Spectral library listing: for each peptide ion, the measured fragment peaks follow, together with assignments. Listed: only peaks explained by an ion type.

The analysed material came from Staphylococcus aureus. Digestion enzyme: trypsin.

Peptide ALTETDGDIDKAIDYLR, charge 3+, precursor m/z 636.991
157.134/999 "a2+"
862.923/720 "y15++"
747.877/691 "y13++"
750.416/434 "y6+"
451.267/402 "y3+"
185.129/386 "b2+"
639.840/360 "y11++"
993.539/329 "y8+"
679.379/276 "y5+"
812.400/270 "y14++"
203.103/266 "int. TE-CO"
231.098/265 "int. TE"
566.294/263 "y4+"
878.512/227 "y7+"
697.354/225 "y12++"
803.394/151 "y14-H2O++"
175.119/136 "y1+"
1106.625/130 "y9+"
389.131/119 "int. TDGD"
853.917/101 "y15-H2O++"
1278.673/101 "y11+"
286.177/85 "b3+"
553.817/84 "y9++"
1393.699/70 "y12+"
213.087/70 "int. TE-H2O"
268.166/69 "b3-H2O+"
439.759/67 "y7++"
1494.747/67 "y13+"
631.326/62 "precursor-H2O+++ iso1"
738.871/56 "y13-H2O++"
288.083/56 "int. DGD"
244.130/53 "int. DK"
217.083/46 "int. TD"
288.204/44 "y2+"
497.274/43 "y8++"
1221.659/43 "y10+"
630.989/43 "precursor-H2O+++"
136.076/42 "imm. Y"
332.147/41 "int. TET"
785.330/41 "b8-H2O+"
397.209/40 "b4-H2O+"
215.140/40 "int. LT"
611.327/35 "y10++"
549.265/32 "y4-NH3+"
919.464/32 "y16++"
187.145/31 "int. LT-CO"
314.135/29 "int. TET-H2O"
447.173/28 "int. TETD"
401.167/28 "int. DGDI"
197.129/27 "int. LT-H2O"
201.124/24 "int. DI-CO"
200.139/23 "int. KA"
428.252/22 "int. IDKA"
229.119/20 "int. DI"
271.177/20 "y2-NH3+"
688.845/20 "y12-NH3++"
898.415/19 "b9-H2O+"
274.104/19 "int. TDG"
1159.552/18 "b11+"
286.140/17 "int. GDI"
Est. probability: 99%

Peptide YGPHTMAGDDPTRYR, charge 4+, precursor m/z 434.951
346.696/999 "y5++"
136.076/809 "imm. Y"
641.796/209 "y11++"
525.752/188 "y9++"
404.209/168 "y6++"
490.231/125 "y8++"
591.273/110 "y10++"
235.119/110 "int. PH"
338.182/96 "y2+"
473.886/92 "y12+++"
525.244/75 "y14+++"
127.087/63 "int. GP-CO"
193.097/58 "a2+"
175.119/56 "y1+"
292.140/45 "int. GPH"
675.357/45 "y5-NH3+"
239.113/37 "int. HT"
221.090/32 "b2+"
337.690/32 "y5-H2O++"
578.305/30 "y4-NH3+"
632.793/28 "y11-H2O++"
207.125/28 "int. PH-CO"
205.100/27 "int. TM-CO"
145.061/27 "int. GD-CO"
393.189/25 "int. GPHT"
701.319/23 "y12-H2O++"
359.120/22 "int. AGDD"
173.056/19 "int. GD"
155.082/17 "int. GP"
233.095/15 "int. TM"
395.694/13 "y6-NH3++"
Est. probability: 99%